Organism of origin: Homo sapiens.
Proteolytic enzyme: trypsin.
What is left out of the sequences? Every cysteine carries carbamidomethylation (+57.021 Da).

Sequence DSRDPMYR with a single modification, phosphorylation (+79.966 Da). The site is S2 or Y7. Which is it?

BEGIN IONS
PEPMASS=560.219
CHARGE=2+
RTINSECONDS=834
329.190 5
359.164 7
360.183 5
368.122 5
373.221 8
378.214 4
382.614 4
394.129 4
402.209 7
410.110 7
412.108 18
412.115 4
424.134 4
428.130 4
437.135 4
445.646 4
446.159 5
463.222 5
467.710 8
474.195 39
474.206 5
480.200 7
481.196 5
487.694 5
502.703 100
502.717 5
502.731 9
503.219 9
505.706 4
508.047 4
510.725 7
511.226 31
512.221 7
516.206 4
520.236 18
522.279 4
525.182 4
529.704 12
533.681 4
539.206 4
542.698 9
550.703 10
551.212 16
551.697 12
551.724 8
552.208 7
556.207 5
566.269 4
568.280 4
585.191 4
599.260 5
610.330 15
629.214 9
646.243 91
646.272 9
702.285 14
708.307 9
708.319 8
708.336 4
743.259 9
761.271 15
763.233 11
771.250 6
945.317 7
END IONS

It is on Y7, making the peptide DSRDPMY[Phospho]R. Supporting ion data: b(4) at 474.195, y(4) at 646.243 and y(5) at 761.271. Fit: Y7, not S2.

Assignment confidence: 99%
Assigned peaks:
502.703 y(7)++
646.243 y(4)
474.195 b(4)
511.226 p-H3PO4++
551.212 p-H2O++
761.271 y(5)
702.285 b(6)
551.697 p-NH3++
629.214 y(4)-NH3
743.259 y(5)-H2O
945.317 b(7)
359.164 b(3)